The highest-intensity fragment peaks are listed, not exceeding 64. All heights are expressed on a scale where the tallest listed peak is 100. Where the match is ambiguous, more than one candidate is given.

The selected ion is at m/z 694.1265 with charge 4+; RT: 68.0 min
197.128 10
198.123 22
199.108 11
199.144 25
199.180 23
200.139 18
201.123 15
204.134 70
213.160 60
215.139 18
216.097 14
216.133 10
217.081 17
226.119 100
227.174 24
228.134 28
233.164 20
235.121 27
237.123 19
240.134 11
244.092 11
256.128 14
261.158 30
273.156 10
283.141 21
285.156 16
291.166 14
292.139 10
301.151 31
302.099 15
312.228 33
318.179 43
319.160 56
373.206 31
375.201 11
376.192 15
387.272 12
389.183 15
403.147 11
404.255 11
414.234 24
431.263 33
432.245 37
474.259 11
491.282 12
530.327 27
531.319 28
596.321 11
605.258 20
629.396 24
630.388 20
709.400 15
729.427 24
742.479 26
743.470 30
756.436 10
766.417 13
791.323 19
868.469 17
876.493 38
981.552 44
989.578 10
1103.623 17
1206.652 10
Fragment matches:
* 204.134 = y2
* 318.179 = y3
* 431.263 = y4
* 216.133 = y4(2+)
* 530.327 = y5
* 629.396 = y6
* 742.479 = y7
* 273.156 = b2
* 868.469 = b7
* 981.552 = b8
* 491.282 = b8(2+)
* 1206.652 = b10
* 301.151 = y3-NH3
* 414.234 = y4-NH3
* 256.128 = b2-NH3
* 285.156 = internal LNG
* 302.099 = internal DAD
* 312.228 = internal LVV
* 389.183 = internal PQY
* 403.147 = internal TDAD
* 596.321 = internal PHTLF
* 605.258 = internal PQYTD
* 709.400 = internal PHTLFL
Candidates, best first:
- SK[Carbamidomethyl]PHTLFLPQYTDADFILVVLNGK (15%)
- [Carbamidomethyl]-SKPHTLFLPQYTDADFILVVLNGK (10%)
- SKPH[Carbamidomethyl]TLFLPQYTDADFILVVLNGK (10%)
Positional isomers that this scan does not fully resolve.
Measured neutral mass: 2772.477 Da

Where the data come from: Digest: trypsin. Peptides were fragmented with HCD.